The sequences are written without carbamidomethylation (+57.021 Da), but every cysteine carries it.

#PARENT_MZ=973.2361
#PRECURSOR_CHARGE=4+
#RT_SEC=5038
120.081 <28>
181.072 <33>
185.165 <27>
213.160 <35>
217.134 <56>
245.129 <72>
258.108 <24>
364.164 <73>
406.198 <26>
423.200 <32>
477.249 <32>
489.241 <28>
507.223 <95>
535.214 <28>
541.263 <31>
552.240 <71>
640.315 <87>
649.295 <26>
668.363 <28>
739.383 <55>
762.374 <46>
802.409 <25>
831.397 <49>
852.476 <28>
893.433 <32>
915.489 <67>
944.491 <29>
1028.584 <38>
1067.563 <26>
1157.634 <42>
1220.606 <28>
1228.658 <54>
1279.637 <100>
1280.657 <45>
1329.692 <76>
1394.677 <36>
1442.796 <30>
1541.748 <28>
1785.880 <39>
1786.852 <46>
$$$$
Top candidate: [Carbamyl]-HLEEPLSLQELDTSSGVLLPFFDPDTNIVYLCGK - good
PTMs: carbamylation on the N-terminus
Monoisotopic mass: 3888.9132 Da
Mass error: +0.5 ppm
Bonds covered: 15 of 33
Neutral mass: 3888.915 Da
Annotation: 120.081: imm F; 181.072: b1; 185.165: int(VL-CO); 213.160: int(VL); 217.134: int(PF-CO); 245.129: int(PF); 258.108: int(QE); 364.164: y3; 423.200: b3; 477.249: y4; 507.223: int(PFFD); 541.263: int(PDTNI); 552.240: b4; 640.315: y5; 649.295: b5; 668.363: int(PLSLQE); 739.383: y6; 762.374: b6; 831.397: b7-H2O; 852.476: y7; 893.433: y15++; 944.491: b8-H2O; 1067.563: y9; 1279.637: y11; 1394.677: y12; 1541.748: y13; 1785.880: y15

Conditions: Organism of origin: Homo sapiens. Enzyme used for proteolysis: trypsin. Note that fragmentation was by HCD.